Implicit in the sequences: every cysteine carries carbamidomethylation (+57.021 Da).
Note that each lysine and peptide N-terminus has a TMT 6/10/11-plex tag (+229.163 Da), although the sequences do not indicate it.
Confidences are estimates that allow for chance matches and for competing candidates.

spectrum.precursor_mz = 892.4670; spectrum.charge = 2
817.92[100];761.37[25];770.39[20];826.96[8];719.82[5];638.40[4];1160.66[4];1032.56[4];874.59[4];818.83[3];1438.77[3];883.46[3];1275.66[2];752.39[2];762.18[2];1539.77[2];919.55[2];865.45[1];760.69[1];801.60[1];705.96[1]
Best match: LQADDFLQDYTLL, 90%
Modifications: only the fixed ones
Precursor error: -2.7 ppm
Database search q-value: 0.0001
Observed mass: 1782.919 Da
Stretches of unproven order: L1-F6
Annotation: 1160.66 b8 | 1032.56 b7 | 1438.77 b10 | 883.46 prec-H2O(2+) | 1275.66 b9 | 752.39 y6 | 1539.77 b11 | 919.55 b6 | 865.45 y7

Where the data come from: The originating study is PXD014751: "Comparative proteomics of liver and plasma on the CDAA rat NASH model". Derived from Rattus norvegicus. Protease used: trypsin. For these measurements the instrument was Orbitrap Fusion Lumos and fragmentation was done by CID. Low-resolution MS/MS; allow 0.5 m/z on fragment masses.